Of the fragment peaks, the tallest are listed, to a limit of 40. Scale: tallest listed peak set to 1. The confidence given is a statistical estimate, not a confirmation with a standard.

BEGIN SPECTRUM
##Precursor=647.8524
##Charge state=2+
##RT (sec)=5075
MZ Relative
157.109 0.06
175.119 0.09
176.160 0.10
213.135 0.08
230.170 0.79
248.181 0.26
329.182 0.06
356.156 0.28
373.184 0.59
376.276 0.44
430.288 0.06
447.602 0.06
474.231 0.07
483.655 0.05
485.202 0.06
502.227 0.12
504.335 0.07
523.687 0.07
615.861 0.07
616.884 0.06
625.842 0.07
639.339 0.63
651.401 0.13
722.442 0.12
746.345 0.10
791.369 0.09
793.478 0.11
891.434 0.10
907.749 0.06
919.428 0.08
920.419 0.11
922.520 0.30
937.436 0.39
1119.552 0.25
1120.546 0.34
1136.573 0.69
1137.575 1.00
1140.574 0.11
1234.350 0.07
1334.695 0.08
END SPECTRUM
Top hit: RTDEAAFQK[+229.1629] 99%
Modifications: a TMT 6/10/11-plex tag on K9
Formula: C53[13C]4H92N15[15N]O18
Theoretical neutral mass: 1293.6880 Da
Error: +1.7 ppm
Intensity explained: 48%
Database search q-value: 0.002
Protein match: Protein S100-A4 (S100A4, P26447)
Protein positions: 49-57
Species: Homo sapiens
Order not fixed by the main ion series: R1-D3
Assigned peaks:
376.276,y1 +K[+229.1629]
504.335,y2 +Q
651.401,y3 +F
722.442,y4 +A
793.478,y5 +A
922.520,y6 +E
373.184,b3 +RTD
502.227,b4 +E
791.369,b7 +AAF
919.428,b8 +Q
356.156,b3-NH3
485.202,b4-NH3
474.231,a4
891.434,a8
639.339,precursor-NH3 2+
230.170,whole tag

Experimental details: Species sampled: Homo sapiens. Sample details: material: lung tissue; clinical group: never-smoker lung adenocarcinoma without EGFR or ALK alteration; extract: tryptic peptides, high-pH reversed-phase fraction, global proteome; fraction: 16. Digested with trypsin. Peptides were fragmented with HCD and the spectra were recorded on Q Exactive.